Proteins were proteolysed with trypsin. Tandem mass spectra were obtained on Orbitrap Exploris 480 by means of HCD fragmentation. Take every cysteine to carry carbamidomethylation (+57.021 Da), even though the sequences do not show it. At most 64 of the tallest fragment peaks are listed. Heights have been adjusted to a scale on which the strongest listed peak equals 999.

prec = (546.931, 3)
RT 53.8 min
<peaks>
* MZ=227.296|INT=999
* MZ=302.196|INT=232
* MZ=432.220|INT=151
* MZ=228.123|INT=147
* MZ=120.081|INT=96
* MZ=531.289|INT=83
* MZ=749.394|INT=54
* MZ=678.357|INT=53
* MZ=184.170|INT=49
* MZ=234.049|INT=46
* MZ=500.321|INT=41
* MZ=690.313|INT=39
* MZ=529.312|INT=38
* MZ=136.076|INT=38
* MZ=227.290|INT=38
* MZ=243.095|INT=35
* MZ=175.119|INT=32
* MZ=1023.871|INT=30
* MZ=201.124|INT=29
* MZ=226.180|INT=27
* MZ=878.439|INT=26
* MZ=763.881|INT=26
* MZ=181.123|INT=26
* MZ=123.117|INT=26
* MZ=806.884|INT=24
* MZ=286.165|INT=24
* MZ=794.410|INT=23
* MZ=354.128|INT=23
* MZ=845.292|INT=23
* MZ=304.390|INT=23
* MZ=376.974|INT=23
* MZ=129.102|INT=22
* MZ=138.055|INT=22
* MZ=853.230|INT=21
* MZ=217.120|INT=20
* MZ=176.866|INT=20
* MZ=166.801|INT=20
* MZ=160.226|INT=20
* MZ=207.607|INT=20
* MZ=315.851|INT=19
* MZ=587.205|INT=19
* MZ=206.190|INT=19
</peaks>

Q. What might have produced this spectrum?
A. {"AM[Oxidation]TLQEAEAFVGAER": "confident, 99%"}

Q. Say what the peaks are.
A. 120.081 (immonium F); 175.119 (y1); 207.607 (y4-H2O^2); 432.220 (y4); 531.289 (y5); 678.357 (y6); 690.313 (b6); 749.394 (y7); 878.439 (y8)

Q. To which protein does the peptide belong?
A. Plexin-B2 (PLXNB2, O15031), residues 1122 to 1136.

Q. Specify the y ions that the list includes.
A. y1, y4, y5, y6, y7 and y8.

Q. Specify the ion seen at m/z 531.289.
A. m/z 531.289 is identified as y5, representing the last 5 residues (VGAER), charge 1+.